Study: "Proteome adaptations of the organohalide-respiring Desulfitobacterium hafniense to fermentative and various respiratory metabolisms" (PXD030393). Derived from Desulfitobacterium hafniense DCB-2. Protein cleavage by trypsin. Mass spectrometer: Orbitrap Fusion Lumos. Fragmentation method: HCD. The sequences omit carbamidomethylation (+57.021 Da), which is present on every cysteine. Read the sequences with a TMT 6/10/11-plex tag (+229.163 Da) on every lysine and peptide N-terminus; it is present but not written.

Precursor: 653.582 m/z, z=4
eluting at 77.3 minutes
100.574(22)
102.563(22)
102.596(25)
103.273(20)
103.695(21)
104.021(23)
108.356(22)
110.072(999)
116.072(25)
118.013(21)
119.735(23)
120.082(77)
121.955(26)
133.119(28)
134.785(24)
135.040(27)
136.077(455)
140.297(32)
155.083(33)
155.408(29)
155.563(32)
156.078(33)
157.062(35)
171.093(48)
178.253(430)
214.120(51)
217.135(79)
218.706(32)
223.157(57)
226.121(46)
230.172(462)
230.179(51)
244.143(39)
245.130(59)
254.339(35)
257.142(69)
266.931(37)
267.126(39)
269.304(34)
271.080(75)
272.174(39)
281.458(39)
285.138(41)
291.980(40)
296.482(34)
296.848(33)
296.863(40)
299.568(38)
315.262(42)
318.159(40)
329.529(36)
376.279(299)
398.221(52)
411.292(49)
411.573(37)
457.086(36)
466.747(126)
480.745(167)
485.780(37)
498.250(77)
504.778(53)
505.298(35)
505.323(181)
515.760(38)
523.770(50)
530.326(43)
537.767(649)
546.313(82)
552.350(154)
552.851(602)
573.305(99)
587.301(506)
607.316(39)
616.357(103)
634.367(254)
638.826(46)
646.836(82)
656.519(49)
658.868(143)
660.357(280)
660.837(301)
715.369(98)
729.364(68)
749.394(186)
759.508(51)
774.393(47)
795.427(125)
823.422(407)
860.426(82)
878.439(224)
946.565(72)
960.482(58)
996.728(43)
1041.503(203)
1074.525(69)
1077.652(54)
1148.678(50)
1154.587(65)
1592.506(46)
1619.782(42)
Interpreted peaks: y1 = 376.279 | y2 = 505.323 | y3 = 634.367 | y4 = 749.394 | y5 = 878.439 | y6 = 1041.503 | y7 = 1154.587 | b3 = 546.313 | b4 = 660.357 | b5 = 823.422 | b6 = 960.482 | b6^2 = 480.745 | b7 = 1074.525 | b7^2 = 537.767 | b8^2 = 587.301 | b9^2 = 660.837 | b10^2 = 729.364 | y3-18 = 616.357 | y5-18 = 860.426 | a5 = 795.427 | internal NV = 214.120 | internal FH-28 = 257.142 | internal FH = 285.138 | internal FHL = 398.221 | internal HNVF = 498.250 | imm H = 110.072 | imm F = 120.082 | imm Y = 136.077 | tag ion = 230.172
Likeliest peptide: QTSNYHNVFHLYEDEEK (confidence 99%)
Modified residues: only the fixed ones
Elemental formula: C111[13C]8H173N27[15N]2O37
Matched intensity: 61%
Bonds covered: 14 of 16
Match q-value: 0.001
Protein: Transposase (Dhaf_1931, B8FR56)
Residues: 136-152
Neutral mass: 2610.299 Da
Residues the ladder does not order: Q1-S3